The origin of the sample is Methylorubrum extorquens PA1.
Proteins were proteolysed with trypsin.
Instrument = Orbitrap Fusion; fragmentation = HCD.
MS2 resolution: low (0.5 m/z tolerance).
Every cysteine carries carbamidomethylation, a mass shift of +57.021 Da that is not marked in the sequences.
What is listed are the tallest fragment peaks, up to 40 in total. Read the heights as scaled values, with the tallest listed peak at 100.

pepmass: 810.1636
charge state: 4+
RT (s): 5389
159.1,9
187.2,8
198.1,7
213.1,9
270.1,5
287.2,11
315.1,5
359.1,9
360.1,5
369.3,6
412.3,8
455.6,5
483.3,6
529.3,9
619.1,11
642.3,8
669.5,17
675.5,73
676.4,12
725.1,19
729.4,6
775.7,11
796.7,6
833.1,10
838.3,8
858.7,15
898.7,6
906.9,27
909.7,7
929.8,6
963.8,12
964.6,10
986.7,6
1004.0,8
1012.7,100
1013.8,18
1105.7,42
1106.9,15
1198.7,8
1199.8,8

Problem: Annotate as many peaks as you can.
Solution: 359.1: y3, 858.7: y8, 986.7: y9, 619.1: y11 2+, 725.1: y13 2+, 775.7: y14 2+, 833.1: y15 2+, 906.9: y16 2+, 963.8: y17 2+, 1012.7: y18 2+, 675.5: y18 3+, 1105.7: y20 2+, 1198.7: y22 2+, 159.1: b2, 315.1: b4, 529.3: b6, 642.3: b7, 270.1: y2-H2O, 198.1: b3-H2O, 412.3: b5-H2O, 287.2: a4

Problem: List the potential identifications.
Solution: ASGVDVISLSVGEPDFDTPDHIKEAAIDAIR
How sure: very high, 99%
Runners-up: none found

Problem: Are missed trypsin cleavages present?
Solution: 1 altogether: after K23.

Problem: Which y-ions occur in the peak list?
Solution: y3, y8, y9, y11, y13, y14, y15, y16, y17, y18, y20 and y22.

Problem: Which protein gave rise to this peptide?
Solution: Aminotransferase (BK022_13195, A0A1S1P8P9), residues 28 to 58 (not unique: other genes encoding it, 1).